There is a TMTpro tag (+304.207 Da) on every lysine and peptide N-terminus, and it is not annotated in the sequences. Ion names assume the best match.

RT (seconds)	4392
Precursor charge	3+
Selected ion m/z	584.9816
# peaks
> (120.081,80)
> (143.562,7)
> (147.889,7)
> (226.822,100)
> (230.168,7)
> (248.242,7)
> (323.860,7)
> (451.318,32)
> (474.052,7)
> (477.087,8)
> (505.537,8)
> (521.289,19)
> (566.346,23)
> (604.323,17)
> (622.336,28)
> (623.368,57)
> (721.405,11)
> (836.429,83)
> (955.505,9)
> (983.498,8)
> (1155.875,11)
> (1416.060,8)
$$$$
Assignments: 451.318 y_1, 566.346 y_2, 623.368 y_3, 521.289 b_2, 622.336 b_3, 721.405 b_4, 836.429 b_5, 983.498 b_6, 604.323 b_3-18, 955.505 a_6, 120.081 Imm-F
Top hit: SETVDFFGDK
Assignment confidence: confident
Backbone bonds with an ion: 8 of 9
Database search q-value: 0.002
Measured neutral mass: 1751.923 Da
Order taken from the database: S1-E2

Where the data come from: Digestion was done with trypsin. Which instrument? Orbitrap Fusion Lumos.